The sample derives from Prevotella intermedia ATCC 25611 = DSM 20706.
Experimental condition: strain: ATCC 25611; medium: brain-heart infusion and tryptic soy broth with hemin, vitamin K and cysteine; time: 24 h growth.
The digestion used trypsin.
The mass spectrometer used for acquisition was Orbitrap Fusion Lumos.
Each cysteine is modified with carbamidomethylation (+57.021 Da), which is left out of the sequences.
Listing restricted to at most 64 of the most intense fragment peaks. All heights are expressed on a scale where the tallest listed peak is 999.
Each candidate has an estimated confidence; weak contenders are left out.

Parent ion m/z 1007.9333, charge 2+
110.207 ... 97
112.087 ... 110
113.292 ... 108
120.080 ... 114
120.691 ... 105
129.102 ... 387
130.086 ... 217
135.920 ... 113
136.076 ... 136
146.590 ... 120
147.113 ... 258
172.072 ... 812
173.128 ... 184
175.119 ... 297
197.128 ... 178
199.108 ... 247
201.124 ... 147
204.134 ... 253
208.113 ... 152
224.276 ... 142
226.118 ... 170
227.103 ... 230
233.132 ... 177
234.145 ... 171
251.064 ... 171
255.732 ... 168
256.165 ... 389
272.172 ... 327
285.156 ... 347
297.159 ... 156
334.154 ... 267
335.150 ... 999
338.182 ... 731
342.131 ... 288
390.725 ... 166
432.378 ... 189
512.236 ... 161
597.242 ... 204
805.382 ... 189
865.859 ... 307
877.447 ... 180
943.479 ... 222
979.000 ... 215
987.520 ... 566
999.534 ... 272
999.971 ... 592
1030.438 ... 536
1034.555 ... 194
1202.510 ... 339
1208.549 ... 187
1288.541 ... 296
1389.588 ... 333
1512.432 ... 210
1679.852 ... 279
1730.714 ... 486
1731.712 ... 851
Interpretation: NGIPEDTSGNGGGYVFDCR
Reliability: 0.90
Runners-up: none found
Mass error: +1.7 ppm; Backbone bonds with an ion: 8 of 18; Measured neutral mass: 2013.852 Da; Residues whose order the peaks leave open: N1-G2, P4-D6, S8-N10, G11-V15, F16-D17
Labelled peaks: 112.087 is imm. R-NH3 | 120.080 is imm. F | 136.076 is imm. Y | 172.072 is b2 | 175.119 is y1 | 285.156 is b3 | 335.150 is y2 | 342.131 is int PED | 597.242 is y4 | 865.859 is y16^2 | 1030.438 is y9 | 1288.541 is y12 | 1389.588 is y13 | 1730.714 is y16 | 1731.712 is y16+i